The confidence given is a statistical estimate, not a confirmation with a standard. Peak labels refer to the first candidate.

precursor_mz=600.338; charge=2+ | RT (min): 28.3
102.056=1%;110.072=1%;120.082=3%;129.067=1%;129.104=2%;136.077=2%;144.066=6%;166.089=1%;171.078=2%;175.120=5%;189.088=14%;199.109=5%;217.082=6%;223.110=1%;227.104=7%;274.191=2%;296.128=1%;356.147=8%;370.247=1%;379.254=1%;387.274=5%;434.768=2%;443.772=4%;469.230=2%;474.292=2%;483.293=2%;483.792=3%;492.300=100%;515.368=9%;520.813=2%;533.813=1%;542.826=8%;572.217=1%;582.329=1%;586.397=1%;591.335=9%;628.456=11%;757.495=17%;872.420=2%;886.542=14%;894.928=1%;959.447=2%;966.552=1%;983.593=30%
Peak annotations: 102.056 (immonium E); 175.120 (y1); 189.088 (a2); 199.109 (int. TP); 217.082 (b2); 227.104 (int. PE); 274.191 (y2); 296.128 (b3-H2O); 356.147 (int. PEE); 370.247 (y3-NH3); 379.254 (y6 2+); 387.274 (y3); 434.768 (y7-H2O 2+); 443.772 (y7 2+); 469.230 (int. PEEI); 483.293 (y8-H2O 2+); 483.792 (y8-NH3 2+); 492.300 (y8 2+); 515.368 (y4); 533.813 (y9-H2O 2+); 542.826 (y9 2+); 572.217 (b5); 591.335 (prec-H2O 2+); 628.456 (y5); 757.495 (y6); 886.542 (y7); 966.552 (y8-NH3); 983.593 (y8)
Candidate: DTPEEIKLVR, firm
Modifications: none
Elemental formula: C52H90N14O18
Theoretical neutral mass: 1198.6558 Da
Matched intensity: 90%
Bonds covered: 9 of 9
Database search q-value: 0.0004
Protein: Formate--tetrahydrofolate ligase (fhs, A0A1M6DXT7)
Precursor neutral mass: 1198.661 Da
Peptide ends: one end was not made by the enzyme

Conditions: Organism of origin: Desulfofundulus sp. TPOSR. The sample: strain: TPOSR (DSM 110707); genome: GCF_011393055.1; material: cells; time: mid-exponential phase. Protease for the digest: trypsin. Fragment spectra were generated by HCD and measured on Orbitrap Exploris 480.